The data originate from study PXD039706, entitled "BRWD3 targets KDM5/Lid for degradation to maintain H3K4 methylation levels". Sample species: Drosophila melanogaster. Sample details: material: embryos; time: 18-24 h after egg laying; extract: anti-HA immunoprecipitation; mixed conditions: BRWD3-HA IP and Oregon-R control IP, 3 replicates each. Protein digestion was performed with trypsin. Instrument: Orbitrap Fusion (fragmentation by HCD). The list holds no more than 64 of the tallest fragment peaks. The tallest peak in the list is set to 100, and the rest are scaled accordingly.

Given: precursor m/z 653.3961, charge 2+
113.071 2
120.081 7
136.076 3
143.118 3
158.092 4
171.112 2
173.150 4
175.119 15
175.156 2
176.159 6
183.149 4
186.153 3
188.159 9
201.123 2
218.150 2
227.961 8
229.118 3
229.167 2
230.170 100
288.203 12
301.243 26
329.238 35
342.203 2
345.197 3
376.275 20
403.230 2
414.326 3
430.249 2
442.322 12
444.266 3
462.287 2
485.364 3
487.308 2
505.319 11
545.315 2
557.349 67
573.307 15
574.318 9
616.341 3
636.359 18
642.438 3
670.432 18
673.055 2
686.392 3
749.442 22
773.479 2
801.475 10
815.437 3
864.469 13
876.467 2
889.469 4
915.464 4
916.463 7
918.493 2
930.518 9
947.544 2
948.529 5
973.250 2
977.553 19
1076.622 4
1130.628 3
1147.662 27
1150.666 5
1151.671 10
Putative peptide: [+229.1629]-VIDIMEK[+229.1629] [0.99]
PTMs: a TMT 6/10/11-plex tag on the N-terminus and a TMT 6/10/11-plex tag on K7
Elemental formula: C53[13C]8H106N10[15N]2O16S
Theoretical neutral mass: 1304.7780 Da
Matched intensity: 65%
Measured neutral mass: 1304.778 Da
Residues whose order the peaks leave open: none
Explained peaks: 376.275 (y1), 505.319 (y2), 636.359 (y3), 749.442 (y4), 864.469 (y5), 977.553 (y6), 329.238 (b1), 442.322 (b2), 557.349 (b3), 670.432 (b4), 801.475 (b5), 930.518 (b6), 487.308 (y2-H2O), 301.243 (a1), 414.326 (a2), 642.438 (a4), 773.479 (a5), 201.123 (internal-ID-CO), 229.118 (internal-ID), 342.203 (internal-IDI), 230.170 (whole tag)